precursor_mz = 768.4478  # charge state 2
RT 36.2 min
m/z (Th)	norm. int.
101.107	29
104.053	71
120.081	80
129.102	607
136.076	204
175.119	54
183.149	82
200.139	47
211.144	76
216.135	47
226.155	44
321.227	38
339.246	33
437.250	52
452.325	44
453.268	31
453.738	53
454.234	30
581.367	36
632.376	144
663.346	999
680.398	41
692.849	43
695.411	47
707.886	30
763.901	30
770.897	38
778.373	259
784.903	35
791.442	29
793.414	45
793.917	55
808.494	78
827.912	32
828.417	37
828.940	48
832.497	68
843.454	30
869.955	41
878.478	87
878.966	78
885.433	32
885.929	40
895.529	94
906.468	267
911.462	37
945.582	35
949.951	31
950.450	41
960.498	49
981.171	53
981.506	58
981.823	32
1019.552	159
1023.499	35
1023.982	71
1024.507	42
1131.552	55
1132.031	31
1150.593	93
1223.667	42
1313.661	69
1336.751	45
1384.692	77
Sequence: AKLDYISIPIQFK
Probability: 90%
Intensity explained: 24%; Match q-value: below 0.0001; Organism: Cellulophaga lytica; Measured neutral mass: 1534.881 Da
Peak annotations: 101.107: imm. K, 120.081: imm. F, 129.102: y1-H2O, 136.076: imm. Y, 200.139: b2, 632.376: y5, 832.497: y7, 945.582: y8, 1223.667: y10, 1336.751: y11
Another precursor seems to contribute: KPLLENLSKFEDNGVAYMIKDPEVYR (4+, m/z 767.90): 175.119: y1, 226.155: b2, 437.250: y3, 452.325: b4, 581.367: b5, 663.346: y5, 695.411: b6, 778.373: y6, 808.494: b7, 895.529: b8, 906.468: y7, 1019.552: y8, 1150.593: y9, 1313.661: y10, 1384.692: y11

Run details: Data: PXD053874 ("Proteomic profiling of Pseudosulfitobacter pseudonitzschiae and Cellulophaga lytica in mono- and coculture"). Organisms in this study: Cellulophaga lytica and Pseudosulfitobacter pseudonitzschiae. Cells harvested from RMAR agar plates, lysed in SDS/DTT buffer by sonication, digested using protein aggregation capture on microparticles; nano-LC (nLC1000) Orbitrap Exploris 480 data-dependent MS/MS, label-free quantification with MaxQuant. Sample conditions: material: cells from agar colonies; medium: RMAR agar (1.2% agar). Protein cleavage by trypsin. MS2 spectra: HCD, acquired on Orbitrap Exploris 480.